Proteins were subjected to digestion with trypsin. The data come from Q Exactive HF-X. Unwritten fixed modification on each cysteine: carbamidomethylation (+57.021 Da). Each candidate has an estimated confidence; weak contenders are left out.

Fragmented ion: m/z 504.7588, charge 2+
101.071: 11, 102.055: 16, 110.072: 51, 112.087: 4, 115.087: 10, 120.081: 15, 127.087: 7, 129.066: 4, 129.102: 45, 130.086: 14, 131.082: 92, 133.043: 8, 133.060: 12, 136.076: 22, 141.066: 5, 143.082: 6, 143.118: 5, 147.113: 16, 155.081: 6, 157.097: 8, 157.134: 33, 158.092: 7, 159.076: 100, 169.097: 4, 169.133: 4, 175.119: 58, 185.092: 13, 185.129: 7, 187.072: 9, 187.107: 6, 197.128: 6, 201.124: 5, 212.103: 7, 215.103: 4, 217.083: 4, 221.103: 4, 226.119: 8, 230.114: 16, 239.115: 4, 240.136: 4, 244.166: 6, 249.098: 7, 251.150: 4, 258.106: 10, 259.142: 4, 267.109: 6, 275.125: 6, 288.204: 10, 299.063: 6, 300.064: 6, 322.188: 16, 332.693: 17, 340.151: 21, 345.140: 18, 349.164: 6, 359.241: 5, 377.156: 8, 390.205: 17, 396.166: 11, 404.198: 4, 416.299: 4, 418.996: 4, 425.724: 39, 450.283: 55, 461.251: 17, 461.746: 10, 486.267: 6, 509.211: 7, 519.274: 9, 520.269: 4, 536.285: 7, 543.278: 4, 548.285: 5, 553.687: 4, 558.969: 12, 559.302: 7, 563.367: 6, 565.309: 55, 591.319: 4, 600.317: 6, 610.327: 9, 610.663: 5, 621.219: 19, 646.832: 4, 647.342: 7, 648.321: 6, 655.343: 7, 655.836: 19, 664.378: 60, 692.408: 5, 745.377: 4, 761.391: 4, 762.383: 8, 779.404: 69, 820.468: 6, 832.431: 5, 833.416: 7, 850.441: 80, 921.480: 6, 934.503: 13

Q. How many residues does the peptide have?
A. Length: 9 residues.

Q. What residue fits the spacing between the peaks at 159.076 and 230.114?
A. They sit 71.038 apart, and that matches alanine (A) (residue mass 71.037).

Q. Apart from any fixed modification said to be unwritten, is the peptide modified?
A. None.

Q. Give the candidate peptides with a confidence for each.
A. SAADVDKFR
Certainty: 99%

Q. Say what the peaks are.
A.
* 112.087 = imm. R-NH3
* 115.087 = internal-AA-CO
* 120.081 = imm. F
* 131.082 = a2
* 141.066 = b2-H2O
* 143.082 = internal-AA
* 158.092 = y1-NH3
* 159.076 = b2
* 175.119 = y1
* 187.072 = internal-AD
* 187.107 = internal-DV-CO
* 212.103 = b3-H2O
* 215.103 = internal-DV
* 230.114 = b3
* 258.106 = internal-AAD
* 322.188 = y2
* 332.693 = y5++
* 345.140 = b4
* 390.205 = y6++
* 425.724 = y7++
* 450.283 = y3
* 548.285 = y4-NH3
* 565.309 = y4
* 664.378 = y5
* 761.391 = y6-H2O
* 762.383 = y6-NH3
* 779.404 = y6
* 832.431 = y7-H2O
* 833.416 = y7-NH3
* 850.441 = y7
* 921.480 = y8

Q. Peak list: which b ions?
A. b2, b3 and b4.

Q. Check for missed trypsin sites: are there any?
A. The enzyme failed to cut after K7, giving a count of 1.